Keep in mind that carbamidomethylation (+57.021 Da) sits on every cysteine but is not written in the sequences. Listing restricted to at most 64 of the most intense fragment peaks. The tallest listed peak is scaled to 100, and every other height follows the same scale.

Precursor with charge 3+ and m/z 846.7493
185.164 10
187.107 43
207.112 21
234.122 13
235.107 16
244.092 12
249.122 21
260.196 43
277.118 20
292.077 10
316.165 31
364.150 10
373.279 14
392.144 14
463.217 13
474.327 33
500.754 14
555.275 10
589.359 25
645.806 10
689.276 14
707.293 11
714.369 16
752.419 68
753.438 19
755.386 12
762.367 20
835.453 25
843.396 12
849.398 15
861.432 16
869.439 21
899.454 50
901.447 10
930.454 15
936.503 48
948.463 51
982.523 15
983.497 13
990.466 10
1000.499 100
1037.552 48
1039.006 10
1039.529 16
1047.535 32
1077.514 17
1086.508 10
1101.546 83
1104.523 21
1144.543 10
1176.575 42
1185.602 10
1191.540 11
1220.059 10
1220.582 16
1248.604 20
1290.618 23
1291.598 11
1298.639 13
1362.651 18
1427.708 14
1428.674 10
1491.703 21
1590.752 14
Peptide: VSFEDEKLVENFTTM[Oxidation]YDTILK
Reliability: secure
Molecular formula: C114H176N24O39S
Mass error: +0.5 ppm
Share of listed intensity explained: 73%
Protein: Large ribosomal subunit protein uL1 (rplA, A0ABM5M3P5)
Protein positions: 178-198
Species: Bacillus atrophaeus
Neutral mass: 2537.226 Da
Fragment assignments: b2 = 187.107, int. SF-CO = 207.112, int. SF = 235.107, int. EN = 244.092, int. FT = 249.122, y2 = 260.196, int. FE = 277.118, b3-H2O = 316.165, int. SFE = 364.150, y3 = 373.279, int. FED = 392.144, b4 = 463.217, y4 = 474.327, y8 2+ = 500.754, y5 = 589.359, b11 2+ = 645.806, b6-H2O = 689.276, b6 = 707.293, y6 = 752.419, y7-CH4SO = 835.453, y7 = 899.454, b8-H2O = 930.454, y8-CH4SO = 936.503, b8 = 948.463, y8 = 1000.499, y9-CH4SO = 1037.552, b9 = 1047.535, y9 = 1101.546, b10 = 1176.575, y10 = 1248.604, b11 = 1290.618, y11 = 1362.651, y12-CH4SO = 1427.708, y12 = 1491.703, y13 = 1590.752

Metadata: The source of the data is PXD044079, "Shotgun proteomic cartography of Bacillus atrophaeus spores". The analysed material came from Bacillus atrophaeus ATCC 9372. The sample: strain: ATCC 9372; material: spores; extract: SDS-PAGE single band, trypsin digest. Cleavage enzyme: trypsin. Acquired on Q Exactive HF.